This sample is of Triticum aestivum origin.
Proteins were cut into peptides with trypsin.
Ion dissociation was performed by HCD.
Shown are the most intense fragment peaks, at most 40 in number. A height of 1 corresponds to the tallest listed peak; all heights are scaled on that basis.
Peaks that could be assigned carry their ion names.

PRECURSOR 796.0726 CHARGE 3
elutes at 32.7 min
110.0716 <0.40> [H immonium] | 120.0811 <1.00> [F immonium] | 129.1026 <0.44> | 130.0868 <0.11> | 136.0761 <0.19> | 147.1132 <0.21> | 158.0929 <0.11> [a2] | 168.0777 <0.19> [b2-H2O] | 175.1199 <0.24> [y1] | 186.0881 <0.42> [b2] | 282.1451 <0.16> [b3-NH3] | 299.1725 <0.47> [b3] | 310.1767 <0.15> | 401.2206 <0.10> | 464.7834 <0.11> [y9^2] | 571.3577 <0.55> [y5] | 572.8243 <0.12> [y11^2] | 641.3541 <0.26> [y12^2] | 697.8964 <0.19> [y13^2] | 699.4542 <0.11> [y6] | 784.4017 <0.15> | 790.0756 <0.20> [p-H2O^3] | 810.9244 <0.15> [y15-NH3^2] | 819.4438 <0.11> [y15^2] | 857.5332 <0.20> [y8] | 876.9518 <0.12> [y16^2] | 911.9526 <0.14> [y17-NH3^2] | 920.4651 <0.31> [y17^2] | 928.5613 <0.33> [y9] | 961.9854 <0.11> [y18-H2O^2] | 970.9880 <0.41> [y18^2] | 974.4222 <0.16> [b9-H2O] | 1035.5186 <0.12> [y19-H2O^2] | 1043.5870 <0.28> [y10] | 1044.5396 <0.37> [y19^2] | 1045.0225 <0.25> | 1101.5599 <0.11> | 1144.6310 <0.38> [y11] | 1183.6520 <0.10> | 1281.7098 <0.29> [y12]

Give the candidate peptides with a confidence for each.
QGLFTSDQDLHTDAGTKPVVTR (0.99)

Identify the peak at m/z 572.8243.
m/z 572.8243 corresponds to y11^2, i.e. the last 11 residues (TDAGTKPVVTR), charge 2+.

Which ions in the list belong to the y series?
y1, y5, y6, y8, y9, y10, y11, y12, y13, y15, y16, y17, y18 and y19.

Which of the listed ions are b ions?
b2 and b3.

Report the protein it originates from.
Peroxidase (CFC21_038425, A0A9R1FDA1), residues 320 to 341; the same sequence is also encoded elsewhere (other genes: 1).